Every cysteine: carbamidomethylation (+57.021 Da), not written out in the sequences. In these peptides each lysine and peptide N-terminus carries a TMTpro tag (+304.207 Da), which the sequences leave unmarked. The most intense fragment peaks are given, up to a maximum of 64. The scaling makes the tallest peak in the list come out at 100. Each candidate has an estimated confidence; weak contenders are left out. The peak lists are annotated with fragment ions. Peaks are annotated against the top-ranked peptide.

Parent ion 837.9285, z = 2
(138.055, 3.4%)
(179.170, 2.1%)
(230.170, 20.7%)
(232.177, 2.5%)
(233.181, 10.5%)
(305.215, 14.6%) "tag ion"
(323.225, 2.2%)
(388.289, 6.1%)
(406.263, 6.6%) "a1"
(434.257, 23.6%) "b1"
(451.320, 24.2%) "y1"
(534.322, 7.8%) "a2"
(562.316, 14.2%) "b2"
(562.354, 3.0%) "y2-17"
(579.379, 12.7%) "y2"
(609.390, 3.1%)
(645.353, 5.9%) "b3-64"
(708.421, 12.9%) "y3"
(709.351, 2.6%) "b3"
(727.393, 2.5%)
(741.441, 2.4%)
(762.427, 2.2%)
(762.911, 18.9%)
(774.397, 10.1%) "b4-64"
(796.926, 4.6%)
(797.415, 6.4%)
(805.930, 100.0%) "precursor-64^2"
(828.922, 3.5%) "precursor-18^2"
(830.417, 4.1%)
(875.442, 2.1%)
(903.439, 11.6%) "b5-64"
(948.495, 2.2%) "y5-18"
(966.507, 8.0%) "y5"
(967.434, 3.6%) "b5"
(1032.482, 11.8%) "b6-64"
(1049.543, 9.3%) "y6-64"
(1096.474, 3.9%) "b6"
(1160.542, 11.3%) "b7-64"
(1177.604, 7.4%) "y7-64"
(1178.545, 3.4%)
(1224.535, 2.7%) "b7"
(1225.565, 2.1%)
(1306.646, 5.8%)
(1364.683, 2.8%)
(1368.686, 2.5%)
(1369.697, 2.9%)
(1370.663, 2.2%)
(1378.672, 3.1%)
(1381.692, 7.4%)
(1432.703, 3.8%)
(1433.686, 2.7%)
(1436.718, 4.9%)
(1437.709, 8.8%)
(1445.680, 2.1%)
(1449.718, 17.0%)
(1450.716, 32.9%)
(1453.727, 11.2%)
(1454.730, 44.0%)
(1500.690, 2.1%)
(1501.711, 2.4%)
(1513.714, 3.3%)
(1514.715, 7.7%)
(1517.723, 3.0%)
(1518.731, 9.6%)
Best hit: EQM[Oxidation]EEEQK
Reliability: 99%
Mods: oxidation on M3
Chemical formula: C57[13C]14H117N13[15N]4O26S
Bond coverage: 6 of 7
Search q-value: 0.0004
Taxon: Homo sapiens
Neutral mass: 1673.842 Da
Residues whose order the peaks leave open: none

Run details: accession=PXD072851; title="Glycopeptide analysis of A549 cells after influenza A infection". Conditions of this sample: organism: Homo sapiens; influenza A virus; strain: A549; material: cells; fraction: F14. The sample was digested using trypsin. Which fragmentation method? HCD.